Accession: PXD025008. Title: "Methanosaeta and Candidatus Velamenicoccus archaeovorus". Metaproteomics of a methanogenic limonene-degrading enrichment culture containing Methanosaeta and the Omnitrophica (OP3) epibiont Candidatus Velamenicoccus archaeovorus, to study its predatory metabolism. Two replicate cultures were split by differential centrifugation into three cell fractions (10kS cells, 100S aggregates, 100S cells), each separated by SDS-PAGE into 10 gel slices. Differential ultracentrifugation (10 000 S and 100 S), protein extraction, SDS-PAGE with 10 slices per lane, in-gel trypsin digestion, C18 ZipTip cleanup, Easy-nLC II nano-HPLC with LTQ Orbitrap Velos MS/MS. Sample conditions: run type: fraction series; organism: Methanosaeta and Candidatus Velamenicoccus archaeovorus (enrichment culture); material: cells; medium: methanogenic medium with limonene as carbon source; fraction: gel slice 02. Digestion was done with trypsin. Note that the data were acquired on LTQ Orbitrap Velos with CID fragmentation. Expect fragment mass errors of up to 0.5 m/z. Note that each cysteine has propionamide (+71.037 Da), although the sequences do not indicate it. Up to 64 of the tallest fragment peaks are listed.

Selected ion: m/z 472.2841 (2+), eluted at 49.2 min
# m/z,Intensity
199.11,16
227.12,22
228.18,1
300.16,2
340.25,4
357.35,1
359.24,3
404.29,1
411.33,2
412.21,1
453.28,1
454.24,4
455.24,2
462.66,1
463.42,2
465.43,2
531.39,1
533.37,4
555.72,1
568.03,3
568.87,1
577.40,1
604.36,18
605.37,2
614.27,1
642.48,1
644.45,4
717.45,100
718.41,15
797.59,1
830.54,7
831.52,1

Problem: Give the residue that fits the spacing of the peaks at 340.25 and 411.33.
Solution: The observed gap, 71.08, agrees with the residue mass of alanine (A), 71.04.

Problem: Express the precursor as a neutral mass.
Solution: Multiplying (m/z − 1.00728) by 2 gives a neutral mass of 942.554 Da.

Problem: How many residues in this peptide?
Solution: A total of 8 residues.

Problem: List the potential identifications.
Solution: ILLAEAWK
Match probability: 99%

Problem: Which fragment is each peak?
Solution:
m/z 717.45: y6
m/z 227.12: b2
m/z 604.36: y5
m/z 199.11: a2
m/z 718.41: y6 iso1
m/z 830.54: y7
m/z 340.25: b3
m/z 533.37: y4
m/z 359.24: y6^2+
m/z 605.37: y5 iso1
m/z 411.33: b4
m/z 404.29: y3
m/z 831.52: y7 iso1

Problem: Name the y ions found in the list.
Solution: y3, y4, y5, y6 and y7.

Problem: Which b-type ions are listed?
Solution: b2, b3 and b4.

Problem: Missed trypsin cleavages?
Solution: Zero.